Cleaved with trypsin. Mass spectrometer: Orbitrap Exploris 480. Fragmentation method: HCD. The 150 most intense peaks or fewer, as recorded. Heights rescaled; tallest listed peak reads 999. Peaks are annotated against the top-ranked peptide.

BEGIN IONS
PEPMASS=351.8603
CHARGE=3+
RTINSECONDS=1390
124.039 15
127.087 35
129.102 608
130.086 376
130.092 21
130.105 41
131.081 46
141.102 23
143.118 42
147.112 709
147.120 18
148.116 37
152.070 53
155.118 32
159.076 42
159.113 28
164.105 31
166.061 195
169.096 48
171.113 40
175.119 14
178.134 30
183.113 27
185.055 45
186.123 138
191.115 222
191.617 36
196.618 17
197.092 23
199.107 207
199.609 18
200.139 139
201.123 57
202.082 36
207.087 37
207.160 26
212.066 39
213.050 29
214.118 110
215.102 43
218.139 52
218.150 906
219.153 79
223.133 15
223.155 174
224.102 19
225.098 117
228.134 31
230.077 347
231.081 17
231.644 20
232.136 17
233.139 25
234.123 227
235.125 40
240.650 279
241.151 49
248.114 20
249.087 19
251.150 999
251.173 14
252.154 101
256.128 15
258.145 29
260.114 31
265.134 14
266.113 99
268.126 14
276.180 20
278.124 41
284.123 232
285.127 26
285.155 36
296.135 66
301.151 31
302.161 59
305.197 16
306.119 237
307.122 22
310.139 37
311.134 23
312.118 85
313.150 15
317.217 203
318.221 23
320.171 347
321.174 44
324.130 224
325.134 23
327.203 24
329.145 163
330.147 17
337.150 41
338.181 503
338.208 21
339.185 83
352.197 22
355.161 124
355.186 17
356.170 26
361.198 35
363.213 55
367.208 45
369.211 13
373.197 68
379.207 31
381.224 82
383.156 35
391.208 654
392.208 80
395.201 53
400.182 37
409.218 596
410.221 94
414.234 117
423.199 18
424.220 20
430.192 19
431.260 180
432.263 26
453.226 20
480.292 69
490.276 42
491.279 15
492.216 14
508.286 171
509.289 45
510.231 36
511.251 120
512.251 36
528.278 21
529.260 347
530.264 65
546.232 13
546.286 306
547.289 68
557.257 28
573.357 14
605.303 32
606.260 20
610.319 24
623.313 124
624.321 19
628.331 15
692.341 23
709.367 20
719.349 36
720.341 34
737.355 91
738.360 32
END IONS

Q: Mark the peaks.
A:
147.112 → y1 +K
218.150 → y2 +A
317.217 → y3 +V
159.113 → y3^2+
431.260 → y4 +N
546.286 → y5 +D
251.150 → b2 +LH
338.181 → b3 +S
409.218 → b4 +A
508.286 → b5 +V
623.313 → b6 +D
737.355 → b7 +N
129.102 → y1-H2O
130.086 → y1-NH3
200.139 → y2-H2O
201.123 → y2-NH3
414.234 → y4-NH3
528.278 → y5-H2O
529.260 → y5-NH3
265.134 → y5-NH3^2+
628.331 → y6-NH3
233.139 → b2-H2O
320.171 → b3-H2O
391.208 → b4-H2O
490.276 → b5-H2O
605.303 → b6-H2O
719.349 → b7-H2O
223.155 → a2
381.224 → a4
480.292 → a5
131.081 → int. SA-CO
143.118 → int. AV-CO
159.076 → int. SA
171.113 → int. AV
186.123 → int. NV-CO
202.082 → int. DN-CO
207.087 → int. HS-H2O
214.118 → int. NV
215.102 → int. VD
225.098 → int. HS
230.077 → int. DN
258.145 → int. SAV
278.124 → int. HSA-H2O
285.155 → int. NVA
296.135 → int. HSA
329.145 → int. VDN
395.201 → int. HSAV
400.182 → int. AVDN
130.105 → y1-H2O iso1
148.116 → y1 iso1
219.153 → y2 iso1
231.081 → int. DN iso1
252.154 → b2 iso1
318.221 → y3 iso1
321.174 → b3-H2O iso1
330.147 → int. VDN iso1
339.185 → b3 iso1
392.208 → b4-H2O iso1
410.221 → b4 iso1
432.263 → y4 iso1
491.279 → b5-H2O iso1
509.289 → b5 iso1
530.264 → y5-NH3 iso1
547.289 → y5 iso1
624.321 → b6 iso1
738.360 → b7 iso1

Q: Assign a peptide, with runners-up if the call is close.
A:
- LHSAVDNVAK (confidence 0.99)

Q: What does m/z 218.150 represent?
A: That peak, m/z 218.150, is y2: the last 2 residues (AK), charge 1+.